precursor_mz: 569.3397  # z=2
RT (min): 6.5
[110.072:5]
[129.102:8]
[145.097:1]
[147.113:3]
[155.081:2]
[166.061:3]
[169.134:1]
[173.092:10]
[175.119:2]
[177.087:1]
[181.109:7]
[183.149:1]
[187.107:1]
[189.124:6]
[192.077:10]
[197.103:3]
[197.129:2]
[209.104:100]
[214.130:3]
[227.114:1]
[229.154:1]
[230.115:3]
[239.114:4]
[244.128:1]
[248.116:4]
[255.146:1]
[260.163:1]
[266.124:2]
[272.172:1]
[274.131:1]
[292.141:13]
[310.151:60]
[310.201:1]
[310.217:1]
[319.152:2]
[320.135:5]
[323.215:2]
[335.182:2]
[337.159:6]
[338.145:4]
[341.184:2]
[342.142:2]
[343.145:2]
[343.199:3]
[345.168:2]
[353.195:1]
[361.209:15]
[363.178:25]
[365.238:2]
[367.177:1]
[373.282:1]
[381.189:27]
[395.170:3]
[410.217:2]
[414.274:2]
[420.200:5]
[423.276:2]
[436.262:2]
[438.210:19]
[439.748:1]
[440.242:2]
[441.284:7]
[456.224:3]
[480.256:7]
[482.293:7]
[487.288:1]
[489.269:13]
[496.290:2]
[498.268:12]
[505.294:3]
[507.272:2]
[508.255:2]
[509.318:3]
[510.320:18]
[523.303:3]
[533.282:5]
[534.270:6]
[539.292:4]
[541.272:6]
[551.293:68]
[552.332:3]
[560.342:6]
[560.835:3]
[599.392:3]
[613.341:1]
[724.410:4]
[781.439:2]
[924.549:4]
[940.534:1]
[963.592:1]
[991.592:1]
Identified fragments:
147.11  y1
414.27  y4
599.39  y6
924.55  y9
214.13  b2
539.29  b5
724.41  b7
781.44  b8
439.75  b9^2
496.29  b10^2
129.10  y1-H2O
197.10  b2-NH3
487.29  b10-H2O^2
560.34  p-H2O^2
560.84  p-NH3^2
Proposed sequence: GRPLDGKGPIK
Assignment confidence: about even, 55%

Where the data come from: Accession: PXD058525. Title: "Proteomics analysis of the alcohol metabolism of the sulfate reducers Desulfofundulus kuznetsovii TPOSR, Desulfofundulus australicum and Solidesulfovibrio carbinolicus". Conditions of this sample: organism: Desulfofundulus kuznetsovii; strain: TPOSR; material: cells; genotype: wild type; treatment: electron donor: butanol; dose: 5 mM; medium: sulfate basal medium with cobalt and vitamin B12; time: mid-exponential phase; setting: 55 °C. For digestion, trypsin was used. Instrument: Orbitrap Exploris 480, HCD.